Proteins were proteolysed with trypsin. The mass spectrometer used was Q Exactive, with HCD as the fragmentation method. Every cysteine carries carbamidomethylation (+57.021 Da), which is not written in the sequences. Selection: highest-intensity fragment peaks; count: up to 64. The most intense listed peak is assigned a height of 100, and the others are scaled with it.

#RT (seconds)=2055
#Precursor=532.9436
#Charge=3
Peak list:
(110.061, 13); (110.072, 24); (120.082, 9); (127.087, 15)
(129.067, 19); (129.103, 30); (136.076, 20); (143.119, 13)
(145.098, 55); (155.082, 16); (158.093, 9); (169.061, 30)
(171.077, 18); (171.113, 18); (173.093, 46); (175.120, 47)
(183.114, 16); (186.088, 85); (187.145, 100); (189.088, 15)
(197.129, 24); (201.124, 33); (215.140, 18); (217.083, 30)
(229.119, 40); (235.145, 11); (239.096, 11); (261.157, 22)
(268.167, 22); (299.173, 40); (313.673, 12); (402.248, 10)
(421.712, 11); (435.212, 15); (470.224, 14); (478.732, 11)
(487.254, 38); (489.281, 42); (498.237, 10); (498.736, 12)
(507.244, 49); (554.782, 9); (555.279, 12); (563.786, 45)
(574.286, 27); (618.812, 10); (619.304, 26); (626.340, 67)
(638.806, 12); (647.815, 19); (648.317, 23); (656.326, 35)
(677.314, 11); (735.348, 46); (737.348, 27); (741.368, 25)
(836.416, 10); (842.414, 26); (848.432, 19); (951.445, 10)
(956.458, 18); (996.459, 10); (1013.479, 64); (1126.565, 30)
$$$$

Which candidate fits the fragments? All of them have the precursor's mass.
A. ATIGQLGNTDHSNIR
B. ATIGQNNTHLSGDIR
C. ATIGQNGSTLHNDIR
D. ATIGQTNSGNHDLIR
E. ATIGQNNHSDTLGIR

(A)
Matched fragment ions of the b and y series: 16 for A, 5 for B, 5 for C, 5 for D and 6 for E.

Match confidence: 0.99
Fragment ions: H immonium 110.07, int(IG-CO) 143.12, a2 145.10, b2-H2O 155.08, y1-NH3 158.09, int(IG) 171.11, b2 173.09, y1 175.12, int(GQ) 186.09, int(TI-CO) 187.15, int(TD-CO) 189.09, int(TI-H2O) 197.13, int(TI) 215.14, int(TD) 217.08, b3-H2O 268.17, int(IGQ) 299.17, y5(2+) 313.67, y3 402.25, y7(2+) 421.71, y8-NH3(2+) 470.22, y8(2+) 478.73, y4 489.28, y9-H2O(2+) 498.24, y9-NH3(2+) 498.74, y9(2+) 507.24, y10-NH3(2+) 555.28, y10(2+) 563.79, y11-H2O(2+) 618.81, y11-NH3(2+) 619.30, y5 626.34, y12-NH3(2+) 647.82, y12-NH3(2+) M+1 648.32, y12(2+) 656.33, y6 741.37, y7 842.41, y8 956.46, y9-NH3 996.46, y9 1013.48, y10 1126.57
Likely co-fragmented peptide: LDVYSPENK [z=2] - b2 229.12, y2 261.16, y4 487.25, y5 574.29, y6 737.35, y7 836.42, y8 951.45